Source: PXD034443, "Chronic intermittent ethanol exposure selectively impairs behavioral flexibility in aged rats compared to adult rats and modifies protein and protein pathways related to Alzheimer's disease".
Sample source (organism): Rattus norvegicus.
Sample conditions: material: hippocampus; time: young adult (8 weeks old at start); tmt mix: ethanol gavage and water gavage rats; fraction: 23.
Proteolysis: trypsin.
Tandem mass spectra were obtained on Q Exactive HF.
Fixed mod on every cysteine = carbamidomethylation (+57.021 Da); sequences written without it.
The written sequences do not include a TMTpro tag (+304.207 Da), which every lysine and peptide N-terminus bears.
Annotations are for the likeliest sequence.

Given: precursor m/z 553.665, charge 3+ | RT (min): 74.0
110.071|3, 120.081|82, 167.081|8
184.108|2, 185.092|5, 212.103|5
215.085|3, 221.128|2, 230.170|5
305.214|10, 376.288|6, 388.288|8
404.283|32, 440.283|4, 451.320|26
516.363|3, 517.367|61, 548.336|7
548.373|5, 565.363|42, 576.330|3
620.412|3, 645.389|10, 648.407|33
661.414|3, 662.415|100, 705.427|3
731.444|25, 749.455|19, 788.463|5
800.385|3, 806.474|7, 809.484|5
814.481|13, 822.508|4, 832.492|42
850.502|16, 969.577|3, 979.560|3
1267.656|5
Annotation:
120.081: imm F
184.108: int PN-CO
212.103: int PN
305.214: intact tag
376.288: a1
404.283: b1
451.320: y1
517.367: b2
548.336: y2-NH3
565.363: y2
620.412: a3
645.389: y3-NH3
648.407: b3
662.415: y3
731.444: b4-H2O
749.455: b4
809.484: y4
822.508: a5
832.492: b5-H2O
850.502: b5
979.560: b6-H2O
Shortlist:
1) VLMTTFPNK [99%]
PTMs: only the fixed ones
Elemental formula: C64[13C]14H129N13[15N]4O19S
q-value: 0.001
Observed mass: 1657.973 Da
Specificity: one end was not made by the enzyme